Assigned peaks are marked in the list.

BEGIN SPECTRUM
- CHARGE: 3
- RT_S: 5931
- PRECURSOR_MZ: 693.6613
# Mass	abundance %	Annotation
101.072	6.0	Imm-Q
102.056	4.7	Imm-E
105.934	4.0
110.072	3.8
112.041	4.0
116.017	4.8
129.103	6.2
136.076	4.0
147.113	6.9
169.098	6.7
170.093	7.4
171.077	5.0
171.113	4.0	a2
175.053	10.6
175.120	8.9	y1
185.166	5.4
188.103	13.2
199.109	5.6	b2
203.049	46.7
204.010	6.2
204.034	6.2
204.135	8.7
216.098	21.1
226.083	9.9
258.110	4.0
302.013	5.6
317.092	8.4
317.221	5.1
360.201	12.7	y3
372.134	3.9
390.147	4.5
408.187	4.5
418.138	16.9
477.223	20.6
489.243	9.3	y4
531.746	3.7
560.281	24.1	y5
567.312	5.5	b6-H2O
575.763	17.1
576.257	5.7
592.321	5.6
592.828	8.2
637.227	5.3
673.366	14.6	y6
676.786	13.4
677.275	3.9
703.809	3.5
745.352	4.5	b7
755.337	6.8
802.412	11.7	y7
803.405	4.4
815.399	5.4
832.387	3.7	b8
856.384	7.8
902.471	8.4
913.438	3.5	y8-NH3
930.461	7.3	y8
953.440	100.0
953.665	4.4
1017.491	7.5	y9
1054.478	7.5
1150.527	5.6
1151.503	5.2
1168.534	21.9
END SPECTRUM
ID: PTVTSVC(+57.02)SETSQELAEGQR [secure]
Modifications: carbamidomethylation on C7 | Chemical formula: C83H139N25O35S | Calculated monoisotopic mass: 2077.9586 Da | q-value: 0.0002 | Termini: one end was not made by the enzyme | Order not fixed by the main ion series: P1-T2, V3-C7, E9-T10, G17-Q18

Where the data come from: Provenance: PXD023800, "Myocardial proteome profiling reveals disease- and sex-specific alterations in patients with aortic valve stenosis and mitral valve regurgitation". The specimen is from Homo sapiens. Sample conditions: run type: pooled QC; method: Q Exactive HF-X, label-free data-dependent acquisition, unfractionated. The protein sample was treated with trypsin for digestion. Spectra were acquired by HCD fragmentation.